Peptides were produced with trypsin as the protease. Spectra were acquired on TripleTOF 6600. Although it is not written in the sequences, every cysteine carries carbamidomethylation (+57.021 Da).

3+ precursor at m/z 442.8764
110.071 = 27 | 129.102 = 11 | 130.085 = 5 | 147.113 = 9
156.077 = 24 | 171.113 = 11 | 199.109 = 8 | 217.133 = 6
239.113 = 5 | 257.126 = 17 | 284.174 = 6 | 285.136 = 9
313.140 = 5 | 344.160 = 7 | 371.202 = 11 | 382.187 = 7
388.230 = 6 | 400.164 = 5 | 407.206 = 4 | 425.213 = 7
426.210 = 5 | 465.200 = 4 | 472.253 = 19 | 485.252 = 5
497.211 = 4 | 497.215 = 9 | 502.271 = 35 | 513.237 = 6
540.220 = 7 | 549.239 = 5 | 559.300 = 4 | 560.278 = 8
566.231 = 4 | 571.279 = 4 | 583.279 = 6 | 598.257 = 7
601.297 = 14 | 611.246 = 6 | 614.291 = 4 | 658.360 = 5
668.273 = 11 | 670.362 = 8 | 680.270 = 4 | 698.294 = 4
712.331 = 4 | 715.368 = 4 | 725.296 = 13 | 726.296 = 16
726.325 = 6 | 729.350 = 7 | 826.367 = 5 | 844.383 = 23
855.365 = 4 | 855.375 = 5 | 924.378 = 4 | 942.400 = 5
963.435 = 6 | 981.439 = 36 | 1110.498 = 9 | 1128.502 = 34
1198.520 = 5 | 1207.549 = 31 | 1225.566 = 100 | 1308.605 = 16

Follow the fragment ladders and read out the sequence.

The precursor is at m/z 442.8764, its charge is 3+, and its neutral mass is 1325.607 Da.

Reading from the C-terminal end, the y series starts at water plus a proton (19.018):
y1 147.113: +128.095 = K
y2 284.174: +137.061 = H
y3 371.202: +87.028 = S
y4 472.253: +101.051 = T
y5 601.297: +129.044 = E
y6 729.350: +128.053 = Q
y7 844.383: +115.033 = D
y8 981.439: +137.056 = H
y9 1128.502: +147.063 = F
y10 1225.566: +97.064 = P
Between the last y ion and the whole peptide (MH+): 101.05 = T

Stepping through the b ions from the N-terminus, beginning from a proton (1.007):
b2 199.109: +198.102 = tentatively P + T, order unknown
b? 598.257: +399.148 = a gap of unknown composition
b? 726.325: +128.068 = Q
b? 855.365: +129.040 = E

The spectrum is assigned to TPFHDQETSHK, calculated mass 1325.600 Da.

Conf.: probable
Identified fragments: y1 (147.113), y2 (284.174), y3 (371.202), y4 (472.253), y5 (601.297), y6 (729.350), y7 (844.383), y8 (981.439), y9 (1128.502), y10 (1225.566), b2 (199.109), b5 (598.257), b6 (726.325), b7 (855.365), y1-H2O (129.102), y1-NH3 (130.085), y5-H2O (583.279), y6-NH3 (712.331), y7-H2O (826.367), y8-H2O (963.435), y9-H2O (1110.498), y10-H2O (1207.549), a2 (171.113), internal FH (285.136), internal PFH (382.187), internal FHD (400.164), internal PFHD (497.215), H immonium (110.071)